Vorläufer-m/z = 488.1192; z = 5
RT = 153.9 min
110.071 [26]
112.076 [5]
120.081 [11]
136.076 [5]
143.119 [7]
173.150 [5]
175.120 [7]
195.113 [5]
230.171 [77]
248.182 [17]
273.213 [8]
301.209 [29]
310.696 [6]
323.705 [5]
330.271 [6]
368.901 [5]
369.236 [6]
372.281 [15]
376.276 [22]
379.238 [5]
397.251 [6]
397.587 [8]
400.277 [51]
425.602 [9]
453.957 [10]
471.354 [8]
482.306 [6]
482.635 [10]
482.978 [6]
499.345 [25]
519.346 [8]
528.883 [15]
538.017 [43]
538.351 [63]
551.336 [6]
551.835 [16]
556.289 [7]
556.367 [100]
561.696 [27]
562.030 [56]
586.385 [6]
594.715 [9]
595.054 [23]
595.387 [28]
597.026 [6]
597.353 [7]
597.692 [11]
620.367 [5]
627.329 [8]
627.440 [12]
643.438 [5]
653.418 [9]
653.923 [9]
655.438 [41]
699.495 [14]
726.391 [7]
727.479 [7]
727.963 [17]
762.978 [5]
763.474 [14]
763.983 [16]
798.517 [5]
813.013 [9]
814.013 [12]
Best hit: [+229.1629]-AVVGVVAGGGRIDK[+229.1629]PILK[+229.1629] - secure
PTMs: a TMT 6/10/11-plex tag on the N-terminus, a TMT 6/10/11-plex tag on K14 and a TMT 6/10/11-plex tag on K18; Molecular formula: C103[13C]12H201N26[15N]3O27; Theoretical neutral mass: 2435.5560 Da; Precursor error: +1.5 ppm; Cleavages seen: 10 of 17; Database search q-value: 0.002; Source protein: Large ribosomal subunit protein uL2 (Rpl8, P62918); Species: Mus musculus; Observed mass: 2435.560 Da; Stretches of unproven order: G8-D13, P15-L17
Assignments:
230.171 cleaved tag
273.213 a1
301.209 b1
372.281 a2
376.276 y1
400.277 b2
471.354 a3
499.345 b3
528.883 y5(2+)
538.017 y11(3+)
538.351 b4-H2O
556.367 b4
561.696 y12(3+)
594.715 y13(3+)
627.440 a5
655.438 b5
699.495 y4

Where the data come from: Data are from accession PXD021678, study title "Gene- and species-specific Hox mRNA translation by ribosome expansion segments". Sample source (organism): Mus musculus. 4xS1m aptamer RNA affinity pulldown from cryomilled lysates, RNase A elution, reduction/alkylation, trypsin digestion, C18 desalting, TMT 6plex labelling; nano-UPLC C18 180 min gradient, Orbitrap Elite data-dependent top-15 HCD. Sample details: strain: C3H/10T1/2; material: cell lysate; extract: 4xS1m aptamer RNA pulldown, RNase A eluate. Protease for the digest: trypsin. These are HCD spectra acquired on LTQ Orbitrap Elite.